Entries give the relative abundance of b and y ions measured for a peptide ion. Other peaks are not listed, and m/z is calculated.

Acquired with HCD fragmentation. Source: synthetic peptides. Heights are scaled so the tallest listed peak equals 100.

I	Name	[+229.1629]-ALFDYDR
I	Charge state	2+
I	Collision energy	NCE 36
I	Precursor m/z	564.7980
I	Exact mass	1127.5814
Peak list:
#1 mass=175.119;height=91.0 = y(1)
#2 mass=290.146;height=4.0 = y(2)
#3 mass=301.207;height=28.0 = b(1)
#4 mass=414.291;height=29.0 = b(2)
#5 mass=453.209;height=76.0 = y(3)
#6 mass=561.360;height=18.0 = b(3)
#7 mass=568.236;height=5.0 = y(4)
#8 mass=676.387;height=100.0 = b(4)
#9 mass=715.305;height=8.0 = y(5)
#10 mass=828.389;height=10.0 = y(6)
#11 mass=839.450;height=8.0 = b(5)
#12 mass=954.477;height=31.0 = b(6)
//

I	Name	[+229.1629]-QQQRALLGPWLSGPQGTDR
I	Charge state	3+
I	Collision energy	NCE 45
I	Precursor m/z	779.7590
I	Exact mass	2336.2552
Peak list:
#1 mass=175.119;height=100.0 = y(1)
#2 mass=290.146;height=8.0 = y(2)
#3 mass=358.229;height=30.0 = b(1)
#4 mass=385.727;height=30.0 = b(4)^2
#5 mass=391.194;height=3.0 = y(3)
#6 mass=421.246;height=13.0 = b(5)^2
#7 mass=448.215;height=13.0 = y(4)
#8 mass=477.788;height=18.0 = b(6)^2
#9 mass=486.287;height=29.0 = b(2)
#10 mass=534.330;height=12.0 = b(7)^2
#11 mass=562.841;height=39.0 = b(8)^2
#12 mass=576.274;height=6.0 = y(5)
#13 mass=611.367;height=15.0 = b(9)^2
#14 mass=614.346;height=19.0 = b(3)
#15 mass=673.326;height=14.0 = y(6)
#16 mass=704.407;height=13.0 = b(10)^2
#17 mass=730.348;height=20.0 = y(7)
#18 mass=760.949;height=4.0 = b(11)^2
#19 mass=770.447;height=8.0 = b(4)
#20 mass=804.465;height=3.0 = b(12)^2
#21 mass=817.380;height=42.0 = y(8)
#22 mass=841.484;height=6.0 = b(5)
#23 mass=930.464;height=24.0 = y(9)
#24 mass=954.568;height=6.0 = b(6)
#25 mass=1116.543;height=12.0 = y(10)
#26 mass=1124.674;height=11.0 = b(8)
#27 mass=1213.596;height=10.0 = y(11)
#28 mass=1270.617;height=14.0 = y(12)
#29 mass=1383.702;height=7.0 = y(13)
#30 mass=1567.823;height=3.0 = y(15)
//

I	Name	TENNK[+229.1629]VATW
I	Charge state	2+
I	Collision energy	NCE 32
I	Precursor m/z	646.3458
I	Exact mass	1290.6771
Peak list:
#1 mass=205.097;height=81.0 = y(1)
#2 mass=231.098;height=42.0 = b(2)
#3 mass=306.145;height=97.0 = y(2)
#4 mass=408.724;height=47.0 = b(5)^2
#5 mass=458.258;height=17.0 = b(6)^2
#6 mass=474.279;height=10.0 = y(6)^2
#7 mass=544.301;height=25.0 = b(8)^2
#8 mass=816.441;height=84.0 = b(5)
#9 mass=833.508;height=21.0 = y(5)
#10 mass=915.510;height=100.0 = b(6)
#11 mass=947.551;height=22.0 = y(6)
#12 mass=986.547;height=96.0 = b(7)
#13 mass=1061.594;height=44.0 = y(7)
#14 mass=1087.594;height=25.0 = b(8)
//

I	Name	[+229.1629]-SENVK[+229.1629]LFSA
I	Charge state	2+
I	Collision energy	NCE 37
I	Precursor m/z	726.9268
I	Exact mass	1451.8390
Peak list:
#1 mass=177.087;height=4.0 = y(2)
#2 mass=317.202;height=20.0 = b(1)
#3 mass=446.245;height=24.0 = b(2)
#4 mass=508.811;height=90.0 = b(5)^2
#5 mass=560.288;height=29.0 = b(3)
#6 mass=565.353;height=100.0 = b(6)^2
#7 mass=638.887;height=80.0 = b(7)^2
#8 mass=659.356;height=33.0 = b(4)
#9 mass=682.403;height=39.0 = b(8)^2
#10 mass=794.497;height=24.0 = y(5)
#11 mass=893.566;height=8.0 = y(6)
#12 mass=1007.609;height=12.0 = y(7)
#13 mass=1016.614;height=3.0 = b(5)
#14 mass=1129.698;height=2.0 = b(6)
#15 mass=1136.651;height=8.0 = y(8)
//

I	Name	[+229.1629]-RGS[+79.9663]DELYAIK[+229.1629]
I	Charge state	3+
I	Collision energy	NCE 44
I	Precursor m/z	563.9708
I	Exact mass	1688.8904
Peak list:
#1 mass=193.639;height=9.0 = b(1)^2
#2 mass=222.150;height=10.0 = b(2)^2
#3 mass=305.649;height=11.0 = b(3)^2
#4 mass=363.163;height=44.0 = b(4)^2
#5 mass=376.276;height=100.0 = y(1)
#6 mass=386.271;height=10.0 = b(1)
#7 mass=427.684;height=38.0 = b(5)^2
#8 mass=443.293;height=2.0 = b(2)
#9 mass=484.226;height=7.0 = b(6)^2
#10 mass=489.360;height=53.0 = y(2)
#11 mass=560.397;height=53.0 = y(3)
#12 mass=565.758;height=3.0 = b(7)^2
#13 mass=723.460;height=21.0 = y(4)
#14 mass=725.318;height=2.0 = b(4)
#15 mass=836.544;height=3.0 = y(5)
//

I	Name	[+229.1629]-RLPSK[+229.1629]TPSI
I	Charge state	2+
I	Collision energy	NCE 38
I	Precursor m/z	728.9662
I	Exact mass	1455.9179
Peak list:
#1 mass=219.134;height=7.0 = y(2)
#2 mass=316.187;height=25.0 = y(3)
#3 mass=386.271;height=100.0 = b(1)
#4 mass=417.234;height=4.0 = y(4)
#5 mass=499.355;height=24.0 = b(2)
#6 mass=520.853;height=37.0 = b(5)^2
#7 mass=536.334;height=3.0 = y(8)^2
#8 mass=571.377;height=61.0 = b(6)^2
#9 mass=596.408;height=3.0 = b(3)
#10 mass=619.903;height=6.0 = b(7)^2
#11 mass=663.419;height=54.0 = b(8)^2
#12 mass=683.440;height=7.0 = b(4)
#13 mass=774.492;height=6.0 = y(5)
#14 mass=861.524;height=6.0 = y(6)
#15 mass=958.577;height=57.0 = y(7)
#16 mass=1040.698;height=4.0 = b(5)
#17 mass=1071.661;height=32.0 = y(8)
#18 mass=1141.746;height=9.0 = b(6)
#19 mass=1238.798;height=4.0 = b(7)
//

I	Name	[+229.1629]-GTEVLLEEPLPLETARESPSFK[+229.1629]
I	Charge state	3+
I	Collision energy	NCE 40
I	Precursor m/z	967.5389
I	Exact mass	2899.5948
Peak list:
#1 mass=287.192;height=16.0 = b(1)
#2 mass=376.276;height=36.0 = y(1)
#3 mass=388.239;height=21.0 = b(2)
#4 mass=517.282;height=100.0 = b(3)
#5 mass=523.344;height=12.0 = y(2)
#6 mass=610.376;height=8.0 = y(3)
#7 mass=616.350;height=98.0 = b(4)
#8 mass=626.348;height=12.0 = y(9)^2
#9 mass=707.429;height=37.0 = y(4)
#10 mass=729.434;height=96.0 = b(5)
#11 mass=794.461;height=19.0 = y(5)
#12 mass=795.938;height=22.0 = y(12)^2
#13 mass=842.518;height=45.0 = b(6)
#14 mass=901.006;height=18.0 = y(14)^2
#15 mass=923.504;height=11.0 = y(6)
#16 mass=971.561;height=41.0 = b(7)
#17 mass=1100.604;height=38.0 = b(8)
#18 mass=1251.689;height=6.0 = y(9)
#19 mass=1310.740;height=6.0 = b(10)
#20 mass=1590.869;height=22.0 = y(12)
#21 mass=1801.006;height=15.0 = y(14)
//

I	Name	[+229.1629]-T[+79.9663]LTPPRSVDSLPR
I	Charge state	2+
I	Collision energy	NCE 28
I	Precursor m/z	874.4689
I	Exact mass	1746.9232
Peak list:
#1 mass=175.119;height=9.0 = y(1)
#2 mass=272.172;height=12.0 = y(2)
#3 mass=385.256;height=3.0 = y(3)
#4 mass=411.184;height=8.0 = b(1)
#5 mass=472.288;height=100.0 = y(4)
#6 mass=524.268;height=3.0 = b(2)
#7 mass=562.315;height=15.0 = y(10)^2
#8 mass=612.838;height=6.0 = y(11)^2
#9 mass=625.316;height=6.0 = b(3)
#10 mass=669.380;height=26.0 = y(12)^2
#11 mass=773.415;height=5.0 = y(7)
#12 mass=1123.622;height=24.0 = y(10)
#13 mass=1224.670;height=3.0 = y(11)
#14 mass=1276.650;height=14.0 = b(9)
//

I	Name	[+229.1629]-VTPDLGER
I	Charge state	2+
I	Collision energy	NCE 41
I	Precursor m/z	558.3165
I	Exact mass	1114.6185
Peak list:
#1 mass=175.119;height=44.0 = y(1)
#2 mass=304.162;height=2.0 = y(2)
#3 mass=329.239;height=31.0 = b(1)
#4 mass=361.183;height=5.0 = y(3)
#5 mass=430.286;height=29.0 = b(2)
#6 mass=474.267;height=100.0 = y(4)
#7 mass=589.294;height=3.0 = y(5)
#8 mass=642.366;height=60.0 = b(4)
#9 mass=686.347;height=12.0 = y(6)
#10 mass=755.450;height=5.0 = b(5)
#11 mass=787.394;height=10.0 = y(7)
#12 mass=812.472;height=9.0 = b(6)
#13 mass=941.514;height=5.0 = b(7)
//

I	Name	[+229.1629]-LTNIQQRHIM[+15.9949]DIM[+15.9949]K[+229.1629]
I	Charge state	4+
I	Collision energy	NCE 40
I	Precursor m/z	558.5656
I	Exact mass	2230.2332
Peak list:
#1 mass=262.159;height=1.1 = y(2)^2
#2 mass=318.701;height=2.2 = y(3)^2
#3 mass=343.254;height=22.2 = b(1)
#4 mass=376.276;height=67.8 = y(1)
#5 mass=407.574;height=7.8 = b(8)^3
#6 mass=444.302;height=25.6 = b(2)
#7 mass=494.280;height=7.8 = b(10)^3
#8 mass=506.274;height=3.3 = y(6)^2
#9 mass=523.311;height=34.4 = y(2)
#10 mass=532.622;height=7.8 = b(11)^3
#11 mass=542.327;height=63.3 = b(7)^2
#12 mass=558.345;height=100.0 = b(3)
#13 mass=610.857;height=86.7 = b(8)^2
#14 mass=630.336;height=2.2 = y(13)^3
#15 mass=636.395;height=8.9 = y(3)
#16 mass=667.399;height=13.3 = b(9)^2
#17 mass=671.429;height=20.0 = b(4)
#18 mass=740.916;height=4.4 = b(10)^2
#19 mass=751.422;height=8.9 = y(4)
#20 mass=798.430;height=10.0 = b(11)^2
#21 mass=799.488;height=10.0 = b(5)
#22 mass=927.546;height=6.7 = b(6)
#23 mass=1083.647;height=3.3 = b(7)
//

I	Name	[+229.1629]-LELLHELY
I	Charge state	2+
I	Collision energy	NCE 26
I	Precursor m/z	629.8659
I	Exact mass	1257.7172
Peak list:
#1 mass=182.081;height=3.0 = y(1)
#2 mass=295.165;height=2.0 = y(2)
#3 mass=418.266;height=27.0 = b(5)^2
#4 mass=424.208;height=1.0 = y(3)
#5 mass=472.297;height=2.0 = b(2)
#6 mass=482.787;height=100.0 = b(6)^2
#7 mass=539.329;height=44.0 = b(7)^2
#8 mass=561.267;height=4.0 = y(4)
#9 mass=585.381;height=6.0 = b(3)
#10 mass=698.465;height=26.0 = b(4)
#11 mass=835.524;height=8.0 = b(5)
#12 mass=964.567;height=3.0 = b(6)
//

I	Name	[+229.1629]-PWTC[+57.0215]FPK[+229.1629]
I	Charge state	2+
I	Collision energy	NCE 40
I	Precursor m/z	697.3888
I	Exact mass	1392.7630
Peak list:
#1 mass=327.223;height=4.0 = b(1)
#2 mass=376.276;height=29.0 = y(1)
#3 mass=473.328;height=100.0 = y(2)
#4 mass=513.302;height=20.0 = b(2)
#5 mass=614.350;height=18.0 = b(3)
#6 mass=620.397;height=18.0 = y(3)
#7 mass=774.381;height=24.0 = b(4)
#8 mass=780.428;height=12.0 = y(4)
#9 mass=881.475;height=14.0 = y(5)
#10 mass=921.449;height=12.0 = b(5)
#11 mass=1067.555;height=3.0 = y(6)
//

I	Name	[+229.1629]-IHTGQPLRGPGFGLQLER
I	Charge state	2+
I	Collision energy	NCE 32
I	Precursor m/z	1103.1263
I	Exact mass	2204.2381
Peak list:
#1 mass=175.119;height=100.0 = y(1)
#2 mass=766.441;height=33.3 = b(5)
#3 mass=1016.070;height=66.7 = b(17)^2
#4 mass=1016.552;height=66.7 = y(9)
//

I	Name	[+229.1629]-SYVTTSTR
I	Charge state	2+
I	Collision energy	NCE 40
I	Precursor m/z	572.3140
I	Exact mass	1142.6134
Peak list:
#1 mass=175.119;height=100.0 = y(1)
#2 mass=276.167;height=13.0 = y(2)
#3 mass=317.202;height=44.0 = b(1)
#4 mass=363.199;height=17.0 = y(3)
#5 mass=464.246;height=12.0 = y(4)
#6 mass=480.266;height=87.0 = b(2)
#7 mass=565.294;height=26.0 = y(5)
#8 mass=579.334;height=90.0 = b(3)
#9 mass=664.362;height=24.0 = y(6)
#10 mass=680.382;height=54.0 = b(4)
#11 mass=781.429;height=36.0 = b(5)
#12 mass=827.426;height=27.0 = y(7)
#13 mass=868.461;height=24.0 = b(6)
//